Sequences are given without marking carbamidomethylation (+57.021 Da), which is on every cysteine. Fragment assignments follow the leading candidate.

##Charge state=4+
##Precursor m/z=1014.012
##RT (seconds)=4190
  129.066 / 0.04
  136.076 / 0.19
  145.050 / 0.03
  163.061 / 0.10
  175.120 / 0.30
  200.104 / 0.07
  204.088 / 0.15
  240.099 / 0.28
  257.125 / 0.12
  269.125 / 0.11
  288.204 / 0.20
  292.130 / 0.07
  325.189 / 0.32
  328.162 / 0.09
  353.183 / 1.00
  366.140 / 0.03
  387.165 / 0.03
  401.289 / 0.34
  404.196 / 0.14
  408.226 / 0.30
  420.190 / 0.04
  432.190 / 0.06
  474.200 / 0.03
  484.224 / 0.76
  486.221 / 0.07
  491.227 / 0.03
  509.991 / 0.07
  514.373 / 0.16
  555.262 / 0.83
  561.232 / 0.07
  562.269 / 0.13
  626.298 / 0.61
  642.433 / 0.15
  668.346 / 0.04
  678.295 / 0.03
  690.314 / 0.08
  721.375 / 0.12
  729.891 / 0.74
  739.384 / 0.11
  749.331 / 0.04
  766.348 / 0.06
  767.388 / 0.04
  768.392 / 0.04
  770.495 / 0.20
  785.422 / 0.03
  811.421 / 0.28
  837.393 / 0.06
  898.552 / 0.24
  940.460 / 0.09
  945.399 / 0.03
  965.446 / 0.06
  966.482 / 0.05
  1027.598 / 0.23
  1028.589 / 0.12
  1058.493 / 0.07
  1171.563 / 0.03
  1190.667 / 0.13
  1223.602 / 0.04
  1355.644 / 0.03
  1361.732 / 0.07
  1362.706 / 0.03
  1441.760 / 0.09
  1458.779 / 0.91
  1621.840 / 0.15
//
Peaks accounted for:
y1: 175.12
y2: 288.20
y3: 401.29
y4: 514.37
y5: 642.43
y6: 770.50
y7: 898.55
y8: 1027.60
y9: 1190.67
y11: 1361.73
y12: 1458.78
y12²⁺: 729.89
y13: 1621.84
y13²⁺: 811.42
b2: 240.10
b3: 353.18
b4: 484.22
b5: 555.26
b6: 626.30
b7: 739.38
b9: 940.46
y12-NH3: 1441.76
y16-NH3²⁺: 966.48
b7-H2O: 721.38
a3: 325.19
int AQ: 200.10
int QQ: 257.13
int PGN: 269.13
int QY: 292.13
int AQQ: 328.16
int QFQ: 404.20
int QQY: 420.19
int YPGN: 432.19
int QQYA: 491.23
int PGNYE: 561.23
Y immonium: 136.08
Rank 1: [Gln->pyro-Glu]-QQIMAALNSQTAVQFQQYAAQQYPGNYEQQQILIR [99%]
Mods: cyclisation to pyroglutamate on the N-terminus | Matched intensity: 84% | Protein's organism: Homo sapiens | Neutral mass: 4052.019 Da | Stretches of unproven order: Q1-Q2, N8-S9, Q10-Q22, G25-N26

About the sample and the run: Sample species: Homo sapiens. The peptides result from digestion with trypsin. Fragmentation: HCD.